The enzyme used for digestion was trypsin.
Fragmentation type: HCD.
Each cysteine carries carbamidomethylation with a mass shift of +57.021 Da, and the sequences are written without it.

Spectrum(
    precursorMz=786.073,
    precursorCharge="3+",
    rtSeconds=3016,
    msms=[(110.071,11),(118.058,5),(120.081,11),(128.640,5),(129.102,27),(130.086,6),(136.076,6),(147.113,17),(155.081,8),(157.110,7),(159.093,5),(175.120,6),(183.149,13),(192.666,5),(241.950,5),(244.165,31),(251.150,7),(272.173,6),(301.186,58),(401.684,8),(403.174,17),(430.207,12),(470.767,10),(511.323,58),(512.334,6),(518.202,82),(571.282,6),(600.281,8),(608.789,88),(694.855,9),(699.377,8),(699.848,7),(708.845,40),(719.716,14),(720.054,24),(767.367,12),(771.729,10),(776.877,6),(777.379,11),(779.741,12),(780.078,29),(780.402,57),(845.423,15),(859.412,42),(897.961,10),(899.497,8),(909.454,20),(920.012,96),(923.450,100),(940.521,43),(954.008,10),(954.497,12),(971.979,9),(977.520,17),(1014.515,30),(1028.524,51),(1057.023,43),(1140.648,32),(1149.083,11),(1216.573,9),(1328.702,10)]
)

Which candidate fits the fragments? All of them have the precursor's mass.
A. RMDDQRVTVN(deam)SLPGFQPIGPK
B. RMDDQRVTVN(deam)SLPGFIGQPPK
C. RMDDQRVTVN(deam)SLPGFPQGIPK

A fits best. Matched fragment ions of the b and y series: 20 for A, 15 for B and 16 for C.

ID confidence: good, 95%
Peaks accounted for: y1 +K 147.11, y2 +P 244.17, y3 +G 301.19, y5 +PI 511.32, y9 940.52, y9++ 470.77, y11 +SL 1140.65, y17++ 920.01, y18++ +D 977.52, b3 +RMD 403.17, b4 +D 518.20, b6++ +QR 401.68, b10 1216.57, b10++ 608.79, b12++ +SL 708.85, b15++ +PGF 859.41, b16++ +Q 923.45, b17++ +P 971.98, b18++ +I 1028.52, b19++ +G 1057.02, y1-H2O 129.10, y1-NH3 130.09, b10-NH3++ 600.28, b12-H2O++ 699.85, b14-H2O++ 776.88, b14-NH3++ 777.38, p-H2O+++ 780.08, p-NH3+++ 780.40, int PG 155.08, int PGFQ 430.21, imm. F 120.08